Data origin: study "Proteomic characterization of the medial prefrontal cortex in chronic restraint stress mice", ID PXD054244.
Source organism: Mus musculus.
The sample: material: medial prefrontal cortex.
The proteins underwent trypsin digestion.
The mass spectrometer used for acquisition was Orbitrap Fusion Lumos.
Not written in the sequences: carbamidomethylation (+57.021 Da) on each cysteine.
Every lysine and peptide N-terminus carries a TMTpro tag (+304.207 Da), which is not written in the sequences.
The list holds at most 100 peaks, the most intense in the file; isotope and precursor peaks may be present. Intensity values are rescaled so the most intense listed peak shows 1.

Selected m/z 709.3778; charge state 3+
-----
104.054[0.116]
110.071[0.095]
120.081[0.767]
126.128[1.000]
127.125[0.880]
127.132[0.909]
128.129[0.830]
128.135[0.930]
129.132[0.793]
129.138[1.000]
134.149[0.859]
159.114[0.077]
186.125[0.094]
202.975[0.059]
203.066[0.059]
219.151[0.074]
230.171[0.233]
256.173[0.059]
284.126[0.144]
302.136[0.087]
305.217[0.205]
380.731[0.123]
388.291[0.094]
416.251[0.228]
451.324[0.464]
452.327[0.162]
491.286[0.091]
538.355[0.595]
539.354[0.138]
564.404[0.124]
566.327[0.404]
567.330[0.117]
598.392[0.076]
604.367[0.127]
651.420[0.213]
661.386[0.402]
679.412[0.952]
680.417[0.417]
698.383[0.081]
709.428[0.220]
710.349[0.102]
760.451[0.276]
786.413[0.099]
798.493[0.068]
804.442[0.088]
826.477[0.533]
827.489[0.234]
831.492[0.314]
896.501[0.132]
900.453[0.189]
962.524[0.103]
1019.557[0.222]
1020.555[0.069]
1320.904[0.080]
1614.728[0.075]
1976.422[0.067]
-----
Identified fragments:
451.324 → y1 +K
538.355 → y2 +S
698.383 → y3 +C
900.453 → y5 +DS
566.327 → b3 +GFG
679.412 → b4 +I
826.477 → b5 +F
491.286 → b2-H2O
651.420 → a4
203.066 → int. DS
284.126 → int. VDS-H2O
302.136 → int. VDS
120.081 → imm F
305.217 → cleaved tag
126.128 → reporter
127.125 → reporter
127.132 → reporter
128.129 → reporter
128.135 → reporter
129.132 → reporter
129.138 → reporter
134.149 → reporter
452.327 → y1 iso1
539.354 → y2 iso1
567.330 → b3 iso1
680.417 → b4 iso1
Shortlist:
#1 GFGIFVDSVDSCSK (high)
Calculated monoisotopic mass: 2125.1011 Da | Error: +4.9 ppm | Intensity explained: 76% | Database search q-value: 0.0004 | Protein match: Rap guanine nucleotide exchange factor 2 (Rapgef2, Q8CHG7) | Taxon: Mus musculus | Neutral mass: 2125.112 Da | Order taken from the database: G1-G3, V6-V9, D10-S11
Likely co-fragmented peptide: ADIGVAMGIVGSDVSK [z=3] - b3 604.367, b4 661.386, b5 760.451, b6 831.492, y6 896.501, b8 1019.557